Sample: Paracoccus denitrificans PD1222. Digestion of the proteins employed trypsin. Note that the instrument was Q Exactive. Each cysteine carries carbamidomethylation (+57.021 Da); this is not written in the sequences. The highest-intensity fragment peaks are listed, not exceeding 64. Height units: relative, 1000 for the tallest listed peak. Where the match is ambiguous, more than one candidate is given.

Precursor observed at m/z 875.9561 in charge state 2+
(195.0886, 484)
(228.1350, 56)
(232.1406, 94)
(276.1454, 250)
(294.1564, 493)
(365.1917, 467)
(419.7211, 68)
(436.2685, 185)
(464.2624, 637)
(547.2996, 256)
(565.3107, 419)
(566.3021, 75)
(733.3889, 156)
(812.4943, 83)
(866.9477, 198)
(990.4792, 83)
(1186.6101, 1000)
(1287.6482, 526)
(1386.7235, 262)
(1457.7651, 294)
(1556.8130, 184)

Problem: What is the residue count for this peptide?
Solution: It contains 18 residues.

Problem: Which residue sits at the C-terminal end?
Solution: Arginine, symbol R.

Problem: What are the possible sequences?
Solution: {"HGVAVTPVAADITTGEGR": "almost certain"}

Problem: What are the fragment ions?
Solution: 1186.6101 (y12), 464.2624 (b5), 1287.6482 (y13), 294.1564 (b3), 195.0886 (b2), 365.1917 (b4), 565.3107 (b6), 1457.7651 (y15), 1386.7235 (y14), 547.2996 (b6-H2O), 276.1454 (b3-H2O), 866.9477 (p-H2O^2), 436.2685 (a5), 1556.8130 (y16), 733.3889 (y7), 232.1406 (y2), 990.4792 (y10), 566.3021 (b12^2), 228.1350 (GVA internal)

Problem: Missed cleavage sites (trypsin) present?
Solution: No missed sites.

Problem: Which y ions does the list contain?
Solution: y2, y7, y10, y12, y13, y14, y15 and y16.